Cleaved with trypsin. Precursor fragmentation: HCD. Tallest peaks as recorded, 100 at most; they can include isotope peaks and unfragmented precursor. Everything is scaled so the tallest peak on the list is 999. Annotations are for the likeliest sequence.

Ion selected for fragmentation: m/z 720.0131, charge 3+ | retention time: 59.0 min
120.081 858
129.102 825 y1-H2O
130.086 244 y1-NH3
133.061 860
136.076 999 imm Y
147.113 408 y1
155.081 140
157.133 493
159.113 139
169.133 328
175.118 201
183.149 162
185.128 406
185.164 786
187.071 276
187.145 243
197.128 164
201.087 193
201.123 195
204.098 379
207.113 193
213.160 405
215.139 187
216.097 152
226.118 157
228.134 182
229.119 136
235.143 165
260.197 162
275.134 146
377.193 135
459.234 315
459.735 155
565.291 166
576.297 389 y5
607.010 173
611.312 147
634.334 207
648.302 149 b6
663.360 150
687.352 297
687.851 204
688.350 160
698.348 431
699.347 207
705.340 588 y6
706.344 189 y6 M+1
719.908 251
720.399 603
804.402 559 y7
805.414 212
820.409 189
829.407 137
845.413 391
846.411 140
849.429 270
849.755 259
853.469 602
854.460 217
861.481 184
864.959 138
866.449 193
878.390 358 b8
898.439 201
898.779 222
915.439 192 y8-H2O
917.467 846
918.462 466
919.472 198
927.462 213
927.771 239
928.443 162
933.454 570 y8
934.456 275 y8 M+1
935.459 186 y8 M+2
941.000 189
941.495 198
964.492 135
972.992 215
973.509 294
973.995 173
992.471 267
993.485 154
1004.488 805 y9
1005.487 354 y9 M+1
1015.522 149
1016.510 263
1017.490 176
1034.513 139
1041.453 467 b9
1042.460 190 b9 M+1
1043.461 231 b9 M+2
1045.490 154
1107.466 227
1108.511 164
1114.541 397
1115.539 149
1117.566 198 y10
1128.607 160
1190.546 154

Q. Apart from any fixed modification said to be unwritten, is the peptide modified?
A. No, none to report.

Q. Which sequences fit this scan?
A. SKETAMTEYIAEVEAQTEK (confident)

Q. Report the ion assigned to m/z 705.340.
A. The identity of the m/z 705.340 peak is y6: the last 6 residues (EAQTEK), charge 1+.

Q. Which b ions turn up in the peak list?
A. b6, b8 and b9.

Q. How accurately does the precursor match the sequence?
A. A theoretical m/z of 720.0122 puts the error at +1.3 ppm.

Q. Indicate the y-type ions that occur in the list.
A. y1, y5, y6, y7, y8, y9 and y10.